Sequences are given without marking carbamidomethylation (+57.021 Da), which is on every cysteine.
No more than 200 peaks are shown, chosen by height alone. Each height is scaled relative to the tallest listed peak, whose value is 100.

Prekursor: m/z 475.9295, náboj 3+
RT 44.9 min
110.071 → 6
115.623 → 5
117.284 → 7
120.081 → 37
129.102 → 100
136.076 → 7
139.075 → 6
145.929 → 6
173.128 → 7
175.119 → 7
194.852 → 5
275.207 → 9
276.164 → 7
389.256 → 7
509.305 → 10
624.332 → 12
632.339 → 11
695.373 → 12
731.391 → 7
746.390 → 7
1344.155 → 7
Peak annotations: 275.207 (y2); 509.305 (y4); 624.332 (y5); 695.373 (y6); 389.256 (b3); 632.339 (b5); 129.102 (y1-H2O); 120.081 (imm. F)
Candidate peptides:
1. FKLQDVADSFKK [almost certain, 99%]
PTMs: none; Calculated monoisotopic mass: 1424.7664 Da; Precursor error: +0.2 ppm; Bond coverage: 6 of 11; Stretches of unproven order: F1-L3, Q4-D5, S9-F10

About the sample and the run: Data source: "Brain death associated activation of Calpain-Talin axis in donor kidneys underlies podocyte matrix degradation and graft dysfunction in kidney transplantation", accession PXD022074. Material from Homo sapiens was analysed. For digestion, trypsin was used. Which instrument? Q Exactive HF.